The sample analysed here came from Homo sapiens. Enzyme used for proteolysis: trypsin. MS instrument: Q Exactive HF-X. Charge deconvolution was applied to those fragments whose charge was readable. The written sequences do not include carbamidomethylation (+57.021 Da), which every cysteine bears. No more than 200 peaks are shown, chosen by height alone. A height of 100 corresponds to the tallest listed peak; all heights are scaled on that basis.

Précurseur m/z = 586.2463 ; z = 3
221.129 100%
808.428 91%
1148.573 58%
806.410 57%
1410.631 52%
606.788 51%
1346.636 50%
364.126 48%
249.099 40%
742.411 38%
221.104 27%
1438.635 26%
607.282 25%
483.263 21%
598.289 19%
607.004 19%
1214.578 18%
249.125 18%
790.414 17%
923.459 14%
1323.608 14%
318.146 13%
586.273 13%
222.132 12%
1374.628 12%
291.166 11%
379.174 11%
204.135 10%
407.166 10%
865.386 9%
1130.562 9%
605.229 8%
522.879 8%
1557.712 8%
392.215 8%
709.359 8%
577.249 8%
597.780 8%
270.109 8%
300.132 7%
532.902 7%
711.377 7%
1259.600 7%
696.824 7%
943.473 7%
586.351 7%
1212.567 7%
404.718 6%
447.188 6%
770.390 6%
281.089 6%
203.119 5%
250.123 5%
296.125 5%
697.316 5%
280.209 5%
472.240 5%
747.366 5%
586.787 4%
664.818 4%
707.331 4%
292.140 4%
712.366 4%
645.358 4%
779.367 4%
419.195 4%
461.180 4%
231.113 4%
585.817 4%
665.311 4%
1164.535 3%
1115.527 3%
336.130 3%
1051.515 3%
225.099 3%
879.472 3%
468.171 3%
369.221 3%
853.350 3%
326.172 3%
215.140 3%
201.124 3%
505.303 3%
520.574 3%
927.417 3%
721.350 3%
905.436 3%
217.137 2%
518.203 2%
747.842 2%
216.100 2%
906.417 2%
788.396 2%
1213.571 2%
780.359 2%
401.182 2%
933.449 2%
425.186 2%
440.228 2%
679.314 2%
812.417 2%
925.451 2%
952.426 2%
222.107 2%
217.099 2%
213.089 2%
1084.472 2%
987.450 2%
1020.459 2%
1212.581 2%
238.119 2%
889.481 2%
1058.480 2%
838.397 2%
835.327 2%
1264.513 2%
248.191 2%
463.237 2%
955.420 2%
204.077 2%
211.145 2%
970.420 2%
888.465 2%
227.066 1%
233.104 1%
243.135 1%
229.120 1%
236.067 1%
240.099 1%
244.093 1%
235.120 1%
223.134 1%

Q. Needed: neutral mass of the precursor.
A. Evaluating 3 × (m/z − 1.00728) gives 1755.717 Da.

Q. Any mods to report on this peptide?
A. Yes. Modification list: phosphorylation on S3 and oxidation on M11.

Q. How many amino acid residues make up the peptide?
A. It has 16 residues.

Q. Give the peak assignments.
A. 204.135 -> y2 +GK, 291.166 -> y3 +S, 392.215 -> y4 +T, 505.303 -> y5 +L, 709.359 -> y7 +GM[Oxidation], 806.410 -> y8 +P, 943.473 -> y9 +H, 472.240 -> y9^2, 1058.480 -> y10 +D, 1115.527 -> y11 +G, 1212.567 -> y12 +P, 606.788 -> y12^2, 249.125 -> b2 +TF, 645.358 -> y7-CH4SO, 742.411 -> y8-CH4SO, 788.396 -> y8-H2O, 879.472 -> y9-CH4SO, 925.451 -> y9-H2O, 463.237 -> y9-H2O^2, 1148.573 -> y12-CH4SO, 597.780 -> y12-H2O^2, 598.289 -> y12-NH3^2, 1323.608 -> y13-H2O, 1410.631 -> y14-H3PO4, 1557.712 -> y15-H3PO4, 779.367 -> y15-H3PO4^2, 231.113 -> b2-H2O, 318.146 -> b3-H3PO4, 447.188 -> b4-H3PO4, 853.350 -> b8-H3PO4, 221.129 -> a2, 270.109 -> int PGD, 292.140 -> int HPG, 419.195 -> int GM[Oxidation]LT, 222.132 -> a2+i, 223.134 -> a2+2i, 1213.571 -> y12+i

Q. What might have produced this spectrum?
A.
- TFS[Phospho]EPGDHPGM[Oxidation]LTSGK, 0.98